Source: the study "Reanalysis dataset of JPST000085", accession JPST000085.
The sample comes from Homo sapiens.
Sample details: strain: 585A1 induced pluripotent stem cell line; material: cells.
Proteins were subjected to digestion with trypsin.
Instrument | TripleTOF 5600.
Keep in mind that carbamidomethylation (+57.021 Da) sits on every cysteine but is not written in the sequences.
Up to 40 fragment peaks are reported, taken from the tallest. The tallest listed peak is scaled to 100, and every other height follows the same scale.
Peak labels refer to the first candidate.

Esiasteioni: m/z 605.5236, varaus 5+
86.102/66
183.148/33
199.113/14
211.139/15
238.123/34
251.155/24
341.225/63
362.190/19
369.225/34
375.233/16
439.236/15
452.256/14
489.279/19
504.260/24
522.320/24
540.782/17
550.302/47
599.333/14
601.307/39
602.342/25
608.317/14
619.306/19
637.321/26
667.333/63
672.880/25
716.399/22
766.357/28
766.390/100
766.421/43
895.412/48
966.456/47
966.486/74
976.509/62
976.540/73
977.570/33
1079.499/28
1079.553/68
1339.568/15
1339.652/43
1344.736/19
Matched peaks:
y4 504.260
y5 667.333
y6 766.390
y8 976.540
y12 1344.736
y12^2 672.880
b2 251.155
b5 550.302
b6 637.321
b8 895.412
b9 966.456
b10 1079.553
Ranking:
#1 HLEGLSEEAIMELNLPTGIPIVYELDK: 90%
Calculated mass: 3022.5573 Da
Intensity explained: 40%
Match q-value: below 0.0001
Protein's organism: Homo sapiens
Order not fixed by the main ion series: H1-L2, E3-L5, M11-L15, P16-I19, P20-I21, E24-K27